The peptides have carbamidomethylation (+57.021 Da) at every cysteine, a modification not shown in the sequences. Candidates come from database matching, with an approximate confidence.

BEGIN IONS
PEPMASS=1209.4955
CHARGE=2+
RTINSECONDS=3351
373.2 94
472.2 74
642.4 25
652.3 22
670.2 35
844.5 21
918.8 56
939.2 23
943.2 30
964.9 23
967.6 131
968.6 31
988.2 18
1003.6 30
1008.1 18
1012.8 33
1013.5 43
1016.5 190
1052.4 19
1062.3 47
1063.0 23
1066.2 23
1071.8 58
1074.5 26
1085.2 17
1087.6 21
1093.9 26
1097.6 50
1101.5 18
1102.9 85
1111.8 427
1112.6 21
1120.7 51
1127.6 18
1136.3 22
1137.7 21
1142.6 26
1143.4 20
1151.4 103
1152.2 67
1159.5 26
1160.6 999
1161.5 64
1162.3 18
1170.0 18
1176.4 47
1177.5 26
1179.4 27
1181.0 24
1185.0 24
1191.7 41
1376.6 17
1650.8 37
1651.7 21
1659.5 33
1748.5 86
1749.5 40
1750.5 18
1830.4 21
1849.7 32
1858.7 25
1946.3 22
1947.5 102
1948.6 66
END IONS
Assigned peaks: 373.2 (y3+ +PEK), 472.2 (y4+ +V), 642.4 (y6+ +AV), 844.5 (y8+ +SD), 1074.5 (y10+ +ET), 1748.5 (y16+), 1016.5 (y19++ +GPE), 670.2 (b7+), 967.6 (y19-H3PO4++), 652.3 (b7-H2O+), 1947.5 (b20-H3PO4+), 1160.6 (p-H3PO4++), 1948.6 (b20-H3PO4+ isotope)
Assignment: SEAVGPEPGS(ph)S(ph)GEETSDAVVPEK
Confidence: possible, 40%
Lower-ranked matches: SEAVGPEPGS(ph)SGEET(ph)SDAVVPEK [unlikely, 15%]; SEAVGPEPGSS(ph)GEET(ph)SDAVVPEK [unlikely, 15%]; SEAVGPEPGS(ph)SGEETS(ph)DAVVPEK [unlikely, 10%]
Precursor neutral mass: 2416.976 Da

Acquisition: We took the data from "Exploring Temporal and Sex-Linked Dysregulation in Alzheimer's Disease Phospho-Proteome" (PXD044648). This sample is of Mus musculus origin. Global hippocampal phosphoproteome profiling of the 5XFAD familial Alzheimer's disease mouse model versus wild-type mice across three ages (three, six and nine months) with equal numbers of males and females. These runs belong to the nine-month time point. Sample conditions: material: hippocampus; time: 9 months of age; extract: TiO2-enriched phosphopeptides. Digestion of the proteins employed trypsin. The spectra come from LTQ Orbitrap Elite, and fragmentation was by CID. MS2 resolution: low (0.5 m/z tolerance).